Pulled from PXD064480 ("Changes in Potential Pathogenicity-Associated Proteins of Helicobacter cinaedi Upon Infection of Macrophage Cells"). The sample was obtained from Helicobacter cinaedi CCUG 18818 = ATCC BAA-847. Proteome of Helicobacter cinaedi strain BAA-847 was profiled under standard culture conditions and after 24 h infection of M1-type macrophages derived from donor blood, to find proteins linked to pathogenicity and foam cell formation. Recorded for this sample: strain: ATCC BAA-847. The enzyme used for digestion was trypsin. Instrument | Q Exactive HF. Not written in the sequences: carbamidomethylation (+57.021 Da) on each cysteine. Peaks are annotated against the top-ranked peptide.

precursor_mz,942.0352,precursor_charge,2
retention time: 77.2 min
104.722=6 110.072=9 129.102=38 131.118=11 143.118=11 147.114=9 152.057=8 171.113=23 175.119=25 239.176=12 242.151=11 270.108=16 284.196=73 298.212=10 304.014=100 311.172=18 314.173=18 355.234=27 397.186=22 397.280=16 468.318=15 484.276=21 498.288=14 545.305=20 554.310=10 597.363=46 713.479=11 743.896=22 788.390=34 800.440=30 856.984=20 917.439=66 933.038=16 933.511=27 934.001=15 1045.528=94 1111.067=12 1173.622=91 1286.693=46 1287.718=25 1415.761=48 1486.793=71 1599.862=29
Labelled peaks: 175.119 -> y1 +R, 545.305 -> y4 +ELQ, 788.390 -> y6 +NE, 917.439 -> y7 +E, 1045.528 -> y8 +K, 1173.622 -> y9 +K, 1286.693 -> y10 +L, 1415.761 -> y11 +E, 1486.793 -> y12 +A, 743.896 -> y12^2, 1599.862 -> y13 +I, 800.440 -> y13^2, 856.984 -> y14^2 +I, 171.113 -> b2 +VA, 284.196 -> b3 +I, 397.280 -> b4 +I, 468.318 -> b5 +A, 597.363 -> b6 +E, 143.118 -> a2, 933.038 -> precursor-18^2, 933.511 -> precursor-17^2, 242.151 -> internal LQ, 298.212 -> internal AII, 314.173 -> internal IAE
Candidate: VAIIAELKKENEELQR - 99%
Modified residues: none
Monoisotopic mass: 1882.0524 Da
Mass error: +1.8 ppm
Bond coverage: 11 of 15